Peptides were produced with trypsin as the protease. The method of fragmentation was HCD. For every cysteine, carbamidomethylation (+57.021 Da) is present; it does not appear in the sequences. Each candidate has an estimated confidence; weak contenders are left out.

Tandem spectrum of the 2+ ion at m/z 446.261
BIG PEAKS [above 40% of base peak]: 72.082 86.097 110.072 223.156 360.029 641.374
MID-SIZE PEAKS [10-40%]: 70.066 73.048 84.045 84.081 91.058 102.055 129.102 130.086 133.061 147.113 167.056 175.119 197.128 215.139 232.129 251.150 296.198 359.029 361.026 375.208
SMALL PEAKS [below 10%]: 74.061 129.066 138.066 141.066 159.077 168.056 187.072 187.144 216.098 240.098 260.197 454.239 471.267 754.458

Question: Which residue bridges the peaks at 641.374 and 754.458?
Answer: Gap of 113.084 observed, consistent with residue mass 113.084 for leucine or isoleucine (L/I).

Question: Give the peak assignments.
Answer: 175.119 [y1 +R]; 471.267 [y4 +PAQ]; 641.374 [y6 +AV]; 754.458 [y7 +I]; 251.150 [b2 +HI]; 454.239 [y4-NH3]; 223.156 [a2]; 197.128 [int VP]; 70.066 [imm(P)]; 72.082 [imm(V)]; 84.045 [imm(Q-NH3)]; 86.097 [imm(L/I)]; 110.072 [imm(H)]

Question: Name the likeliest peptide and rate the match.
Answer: HIAVPAQR (firm)

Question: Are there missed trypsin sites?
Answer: No site was missed.